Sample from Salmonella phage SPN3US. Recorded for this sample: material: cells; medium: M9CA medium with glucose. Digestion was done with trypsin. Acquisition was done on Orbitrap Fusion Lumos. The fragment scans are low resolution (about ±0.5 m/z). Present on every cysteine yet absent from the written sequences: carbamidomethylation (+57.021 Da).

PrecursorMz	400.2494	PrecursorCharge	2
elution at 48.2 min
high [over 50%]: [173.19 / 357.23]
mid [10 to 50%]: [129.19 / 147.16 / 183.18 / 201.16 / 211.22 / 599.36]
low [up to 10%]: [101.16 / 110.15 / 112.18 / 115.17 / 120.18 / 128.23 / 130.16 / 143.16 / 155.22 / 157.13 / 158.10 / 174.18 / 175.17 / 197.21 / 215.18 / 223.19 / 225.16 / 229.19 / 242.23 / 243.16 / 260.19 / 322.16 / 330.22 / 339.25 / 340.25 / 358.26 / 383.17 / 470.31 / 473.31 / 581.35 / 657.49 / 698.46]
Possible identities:
1) TVEIPLK - 0.99
Monoisotopic mass: 798.4851 Da
Precursor error: -1.1 ppm
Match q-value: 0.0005
Protein match: Putative DNA-directed RNA polymerase beta' subunit (SPN3US_0035, G5DEC8)
Position in protein: 511-517
Observed mass: 798.484 Da
Interpreted peaks: 129.19 -> y1-18 | 147.16 -> y1 | 173.19 -> a2 | 183.18 -> b2-18 | 201.16 -> b2 | 243.16 -> y2-17 | 260.19 -> y2 | 330.22 -> b3 | 339.25 -> y3-18 | 357.23 -> y3 | 358.26 -> y3 iso1 | 470.31 -> y4 | 581.35 -> y5-18 | 599.36 -> y5 | 698.46 -> y6